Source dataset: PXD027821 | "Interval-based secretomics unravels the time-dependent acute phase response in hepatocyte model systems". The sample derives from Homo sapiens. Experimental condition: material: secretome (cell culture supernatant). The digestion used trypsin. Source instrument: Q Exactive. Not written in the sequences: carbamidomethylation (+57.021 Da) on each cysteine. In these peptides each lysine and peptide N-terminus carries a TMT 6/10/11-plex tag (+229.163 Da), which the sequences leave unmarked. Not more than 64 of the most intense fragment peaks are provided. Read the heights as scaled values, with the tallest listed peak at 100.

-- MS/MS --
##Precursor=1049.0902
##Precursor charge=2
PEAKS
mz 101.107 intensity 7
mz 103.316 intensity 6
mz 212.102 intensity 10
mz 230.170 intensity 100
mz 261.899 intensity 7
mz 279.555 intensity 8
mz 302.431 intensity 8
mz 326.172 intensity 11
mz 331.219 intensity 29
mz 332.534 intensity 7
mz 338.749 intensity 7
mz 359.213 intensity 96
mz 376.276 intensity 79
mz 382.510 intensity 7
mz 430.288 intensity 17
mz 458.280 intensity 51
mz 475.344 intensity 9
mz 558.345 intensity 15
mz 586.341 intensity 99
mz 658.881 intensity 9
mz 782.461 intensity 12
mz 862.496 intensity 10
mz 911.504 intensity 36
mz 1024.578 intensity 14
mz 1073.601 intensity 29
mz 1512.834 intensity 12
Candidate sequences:
- EVQPVELPNCNLVK - 99%
Mass error: -2.2 ppm | Explained intensity: 89% | Bonds covered: 9 of 13 | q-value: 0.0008 | Taxon: Homo sapiens | Measured neutral mass: 2096.166 Da | Stretches of unproven order: P4-V5, P8-N9, C10-L12
Peak identities:
internal PN: 212.102
intact tag: 230.170
internal PVE: 326.172
a1: 331.219
b1: 359.213
y1: 376.276
a2: 430.288
b2: 458.280
y2: 475.344
a3: 558.345
b3: 586.341
b5: 782.461
y5: 862.496
b6: 911.504
b7: 1024.578
y7: 1073.601